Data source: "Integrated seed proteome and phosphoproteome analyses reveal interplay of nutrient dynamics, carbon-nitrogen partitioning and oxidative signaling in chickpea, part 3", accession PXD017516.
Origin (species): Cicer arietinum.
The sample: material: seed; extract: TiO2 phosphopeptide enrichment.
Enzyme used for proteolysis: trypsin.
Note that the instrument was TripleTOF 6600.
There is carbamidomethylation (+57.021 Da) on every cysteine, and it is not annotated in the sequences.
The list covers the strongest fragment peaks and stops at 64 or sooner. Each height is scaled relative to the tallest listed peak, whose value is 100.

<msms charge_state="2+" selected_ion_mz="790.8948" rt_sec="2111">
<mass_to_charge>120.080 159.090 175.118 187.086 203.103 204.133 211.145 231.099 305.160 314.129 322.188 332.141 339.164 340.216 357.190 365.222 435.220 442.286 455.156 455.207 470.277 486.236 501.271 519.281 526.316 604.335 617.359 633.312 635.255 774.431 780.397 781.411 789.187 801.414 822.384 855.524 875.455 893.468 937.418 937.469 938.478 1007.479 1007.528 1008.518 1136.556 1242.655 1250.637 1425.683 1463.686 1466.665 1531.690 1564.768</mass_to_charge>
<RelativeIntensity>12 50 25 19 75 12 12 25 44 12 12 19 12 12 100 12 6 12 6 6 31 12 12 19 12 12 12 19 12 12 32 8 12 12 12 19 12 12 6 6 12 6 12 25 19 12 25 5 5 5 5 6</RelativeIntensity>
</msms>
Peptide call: TETLENIFNLSDGK
Confidence: 99%
Modified residues: none; Elemental formula: C68H109N17O26; Theoretical neutral mass: 1579.7730 Da; Error: +1.3 ppm; Intensity explained: 34%; Species: Cicer arietinum
Peak labels:
120.080	immonium F
203.103	a2
204.133	y2
231.099	b2
314.129	b3-H2O
332.141	b3
501.271	y5-H2O
519.281	y5
633.312	y6
780.397	y7
801.414	b7
875.455	y8-H2O
893.468	y8
1007.528	y9
1136.556	y10